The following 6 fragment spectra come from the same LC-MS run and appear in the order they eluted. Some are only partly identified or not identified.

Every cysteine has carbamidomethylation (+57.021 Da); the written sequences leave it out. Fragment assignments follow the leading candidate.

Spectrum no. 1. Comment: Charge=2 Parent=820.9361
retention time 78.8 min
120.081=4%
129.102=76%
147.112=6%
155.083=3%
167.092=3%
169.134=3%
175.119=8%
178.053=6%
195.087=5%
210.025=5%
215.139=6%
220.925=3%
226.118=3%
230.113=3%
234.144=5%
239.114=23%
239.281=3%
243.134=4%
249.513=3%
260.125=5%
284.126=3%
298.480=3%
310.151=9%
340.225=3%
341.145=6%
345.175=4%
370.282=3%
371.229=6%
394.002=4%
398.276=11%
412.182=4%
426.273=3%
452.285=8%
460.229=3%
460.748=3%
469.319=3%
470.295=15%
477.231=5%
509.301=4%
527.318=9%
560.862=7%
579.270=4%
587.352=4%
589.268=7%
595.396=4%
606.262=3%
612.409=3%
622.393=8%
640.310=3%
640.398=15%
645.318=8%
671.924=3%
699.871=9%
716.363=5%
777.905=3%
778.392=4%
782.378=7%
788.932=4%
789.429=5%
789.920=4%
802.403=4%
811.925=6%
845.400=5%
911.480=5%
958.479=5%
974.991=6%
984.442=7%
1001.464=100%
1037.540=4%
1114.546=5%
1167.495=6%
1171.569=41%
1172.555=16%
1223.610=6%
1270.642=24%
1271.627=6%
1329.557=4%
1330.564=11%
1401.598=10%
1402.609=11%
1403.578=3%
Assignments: y1+ at 175.119, y4+ at 460.229, y5+ at 589.268, y9+ at 1001.464, y10+ at 1114.546, y11+ at 1171.569, y12+ at 1270.642, y13++ at 699.871, b2+ at 243.134, b3+ at 371.229, b4+ at 470.295, b5+ at 527.318, b6+ at 640.398, y9-NH3+ at 984.442, b4-H2O+ at 452.285, b5-H2O+ at 509.301, b6-H2O+ at 622.393, a2+ at 215.139, a6+ at 612.409, prec-H2O++ at 811.925, LKVG internal at 398.276
Potential peptides:
#1 ELKVGIPVTDENGNR, probability 99%
Modified residues: none | Molecular formula: C69H117N21O25 | Share of listed intensity explained: 44%
Probable second peptide in the scan: KSEHLSVRPQTALEENETQKEVPQDQHLEAPADQSK/5 at m/z 820.21, with y1+ at 147.112, y2+ at 234.144, b3+ at 345.175, y4+ at 477.231, y6+ at 645.318, y8+ at 845.400, y9+ at 958.479

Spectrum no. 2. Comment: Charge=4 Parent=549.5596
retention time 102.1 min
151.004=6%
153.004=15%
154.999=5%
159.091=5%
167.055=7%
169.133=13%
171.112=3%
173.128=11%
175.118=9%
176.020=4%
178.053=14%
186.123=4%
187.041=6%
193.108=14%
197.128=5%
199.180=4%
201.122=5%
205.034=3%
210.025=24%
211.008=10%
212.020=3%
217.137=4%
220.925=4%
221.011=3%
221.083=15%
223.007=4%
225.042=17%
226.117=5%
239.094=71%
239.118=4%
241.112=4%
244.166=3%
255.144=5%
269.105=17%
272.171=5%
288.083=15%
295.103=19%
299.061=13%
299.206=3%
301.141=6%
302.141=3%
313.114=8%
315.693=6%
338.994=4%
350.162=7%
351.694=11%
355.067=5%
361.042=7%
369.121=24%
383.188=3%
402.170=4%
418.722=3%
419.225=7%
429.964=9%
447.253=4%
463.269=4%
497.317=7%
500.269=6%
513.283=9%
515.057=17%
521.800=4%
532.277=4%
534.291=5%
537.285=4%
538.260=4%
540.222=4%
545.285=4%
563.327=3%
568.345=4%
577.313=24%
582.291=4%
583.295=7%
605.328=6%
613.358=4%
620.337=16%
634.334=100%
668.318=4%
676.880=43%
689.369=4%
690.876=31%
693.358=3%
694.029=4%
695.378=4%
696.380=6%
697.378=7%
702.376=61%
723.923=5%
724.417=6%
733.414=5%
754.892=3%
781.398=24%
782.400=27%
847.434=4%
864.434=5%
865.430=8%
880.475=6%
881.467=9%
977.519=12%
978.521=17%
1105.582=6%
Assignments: y5+ at 447.253, y6+ at 534.291, y7+ at 605.328, y8+ at 702.376, y8++ at 351.694, y11++ at 521.800, b9++ at 513.283, b10++ at 577.313, b11++ at 634.334, b12++ at 690.876, y2-NH3+ at 201.122, a2+ at 272.171, immonium W at 159.091
Potential peptides:
#1 LWRDGRGALQNIIPASTGAAK, probability 90%
Modified residues: none | Molecular formula: C96H159N31O28 | Share of listed intensity explained: 26%

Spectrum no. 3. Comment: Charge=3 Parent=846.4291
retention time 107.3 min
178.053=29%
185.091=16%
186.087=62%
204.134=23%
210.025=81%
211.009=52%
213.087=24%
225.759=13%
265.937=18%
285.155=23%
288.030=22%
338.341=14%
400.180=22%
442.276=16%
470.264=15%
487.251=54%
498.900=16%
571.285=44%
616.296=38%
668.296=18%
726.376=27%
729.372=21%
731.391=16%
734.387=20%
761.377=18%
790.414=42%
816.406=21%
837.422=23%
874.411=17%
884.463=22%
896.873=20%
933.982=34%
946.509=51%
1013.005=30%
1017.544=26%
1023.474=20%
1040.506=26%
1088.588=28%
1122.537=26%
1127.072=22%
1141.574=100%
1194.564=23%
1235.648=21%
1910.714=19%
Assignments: y2+ at 204.134, y5+ at 487.251, y6+ at 616.296, y7+ at 729.372, y8+ at 816.406, y11+ at 1141.574, y11++ at 571.285, y18++ at 933.982, y20++ at 1013.005, y22++ at 1127.072, b2+ at 186.087, b3+ at 285.155, b4+ at 400.180
Potential peptides:
#1 ANVDISAPKVDTNAPDLSLEGPEGK, probability 90%
Modified residues: none | Molecular formula: C108H177N29O41 | Share of listed intensity explained: 39%

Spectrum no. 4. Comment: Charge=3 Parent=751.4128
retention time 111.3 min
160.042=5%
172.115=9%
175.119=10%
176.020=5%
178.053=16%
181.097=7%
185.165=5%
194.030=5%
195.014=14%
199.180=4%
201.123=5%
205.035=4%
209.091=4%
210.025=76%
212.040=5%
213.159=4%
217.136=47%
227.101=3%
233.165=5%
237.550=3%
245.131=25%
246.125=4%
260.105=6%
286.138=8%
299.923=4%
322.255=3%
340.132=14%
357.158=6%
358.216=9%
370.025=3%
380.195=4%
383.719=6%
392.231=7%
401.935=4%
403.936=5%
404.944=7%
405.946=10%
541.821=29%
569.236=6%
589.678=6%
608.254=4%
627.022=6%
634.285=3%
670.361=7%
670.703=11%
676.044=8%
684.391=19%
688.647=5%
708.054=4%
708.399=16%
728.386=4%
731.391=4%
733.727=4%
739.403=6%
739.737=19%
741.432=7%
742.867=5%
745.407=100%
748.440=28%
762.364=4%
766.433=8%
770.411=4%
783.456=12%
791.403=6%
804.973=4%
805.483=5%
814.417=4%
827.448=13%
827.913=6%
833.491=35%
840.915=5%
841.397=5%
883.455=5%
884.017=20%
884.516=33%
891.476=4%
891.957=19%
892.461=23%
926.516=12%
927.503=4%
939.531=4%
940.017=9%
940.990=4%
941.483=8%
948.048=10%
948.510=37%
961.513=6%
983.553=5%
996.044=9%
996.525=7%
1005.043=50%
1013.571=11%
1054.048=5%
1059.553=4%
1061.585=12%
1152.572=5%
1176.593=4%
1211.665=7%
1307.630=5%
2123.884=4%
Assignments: y1+ at 175.119, y7+ at 783.456, y7++ at 392.231, y10++ at 541.821, y13++ at 684.391, y14++ at 748.440, y15++ at 804.973, y16++ at 833.491, y17++ at 884.017, y18++ at 948.048, y19++ at 1013.571, y19+++ at 676.044, y20+++ at 708.399, b2+ at 227.101, y7-NH3+ at 766.433, y7-NH3++ at 383.719, y18-NH3++ at 939.531, y19-NH3++ at 1005.043, b2-H2O+ at 209.091, b3-H2O+ at 340.132, b5-H2O+ at 569.236, b11-H2O+ at 1152.572, prec-H2O+++ at 745.407, AVD internal at 286.138, PMQ internal at 357.158, y17++ iso1 at 884.516
Potential peptides:
#1 EPMQTGIKAVDSLVPIGRGQR, probability 50%
#2 EPMQTGLKAVDSLVPIGRGQR, probability 50%
Leucine and isoleucine cannot be told apart here.

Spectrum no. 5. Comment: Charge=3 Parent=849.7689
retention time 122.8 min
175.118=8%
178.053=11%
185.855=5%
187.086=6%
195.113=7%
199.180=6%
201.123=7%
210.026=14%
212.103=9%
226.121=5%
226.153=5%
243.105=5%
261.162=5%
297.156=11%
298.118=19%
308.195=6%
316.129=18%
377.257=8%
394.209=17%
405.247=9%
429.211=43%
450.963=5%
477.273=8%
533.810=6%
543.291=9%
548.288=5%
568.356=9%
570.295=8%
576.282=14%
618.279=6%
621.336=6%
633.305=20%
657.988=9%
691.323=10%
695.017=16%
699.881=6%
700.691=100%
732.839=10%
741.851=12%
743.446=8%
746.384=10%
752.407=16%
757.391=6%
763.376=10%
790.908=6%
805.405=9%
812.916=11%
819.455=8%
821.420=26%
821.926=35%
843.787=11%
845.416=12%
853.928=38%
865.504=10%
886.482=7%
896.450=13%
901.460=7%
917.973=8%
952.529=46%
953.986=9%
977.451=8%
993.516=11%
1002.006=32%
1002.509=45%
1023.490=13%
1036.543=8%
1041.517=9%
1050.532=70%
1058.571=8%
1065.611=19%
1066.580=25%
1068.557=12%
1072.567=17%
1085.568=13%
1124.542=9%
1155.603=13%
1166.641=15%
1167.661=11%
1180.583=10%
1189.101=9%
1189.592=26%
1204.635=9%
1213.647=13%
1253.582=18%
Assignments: y6+ at 752.407, y7+ at 865.504, y8+ at 952.529, y9+ at 1065.611, y10+ at 1166.641, y20++ at 1189.101, b7+ at 763.376, b9+ at 1023.490, b10+ at 1124.542, b11+ at 1253.582, b12++ at 691.323, b13++ at 741.851, y3-NH3++ at 195.113, y20-NH3++ at 1180.583, b11-H2O++ at 618.279, b13-H2O++ at 732.839
Potential peptides:
#1 AVTGYRDPYTEQTISLFQAMKK, probability 90%
Modified residues: none | Molecular formula: C114H179N29O35S | Share of listed intensity explained: 18%

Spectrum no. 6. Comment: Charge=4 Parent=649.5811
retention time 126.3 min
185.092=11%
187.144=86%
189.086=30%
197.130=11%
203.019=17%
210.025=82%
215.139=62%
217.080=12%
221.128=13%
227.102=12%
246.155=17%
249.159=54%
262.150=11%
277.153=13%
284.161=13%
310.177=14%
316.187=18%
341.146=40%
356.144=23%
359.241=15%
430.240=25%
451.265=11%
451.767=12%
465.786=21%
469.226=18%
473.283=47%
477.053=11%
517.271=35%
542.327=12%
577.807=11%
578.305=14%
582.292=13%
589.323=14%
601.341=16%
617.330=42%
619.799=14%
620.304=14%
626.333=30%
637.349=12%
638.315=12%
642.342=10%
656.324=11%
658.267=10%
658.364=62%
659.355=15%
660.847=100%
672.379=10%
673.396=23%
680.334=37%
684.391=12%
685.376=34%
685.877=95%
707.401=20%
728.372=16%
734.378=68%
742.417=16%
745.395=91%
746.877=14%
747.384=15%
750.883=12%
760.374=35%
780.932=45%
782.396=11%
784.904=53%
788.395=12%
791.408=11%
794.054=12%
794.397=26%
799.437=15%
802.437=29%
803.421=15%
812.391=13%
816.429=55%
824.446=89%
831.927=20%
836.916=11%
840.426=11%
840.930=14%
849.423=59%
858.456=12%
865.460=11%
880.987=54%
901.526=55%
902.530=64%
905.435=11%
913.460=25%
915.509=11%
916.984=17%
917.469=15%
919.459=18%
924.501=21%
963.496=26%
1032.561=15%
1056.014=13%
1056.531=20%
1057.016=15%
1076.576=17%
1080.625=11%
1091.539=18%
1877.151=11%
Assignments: y2+ at 246.155, y3+ at 359.241, y4+ at 473.283, y5+ at 601.341, y6+ at 658.364, y7+ at 745.395, y8+ at 816.429, y9+ at 963.496, y10+ at 1076.576, b2+ at 277.153, b14++ at 760.374, y7-NH3+ at 728.372, y13-NH3++ at 672.379, a2+ at 249.159
Potential peptides:
#1 LYGSGDQEAWQKGVLFASGQNLAR, probability 90%
#2 TLTPAGDLQETFSGMDQVRLMKR at M+1, probability 5%
More than one sequence is compatible with the scan.
Modified residues: none | Molecular formula: C115H175N33O36 | Share of listed intensity explained: 18%

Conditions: Species in the dataset: Homo sapiens and Mus musculus. Protease for the digest: trypsin. These spectra were measured on Q Exactive.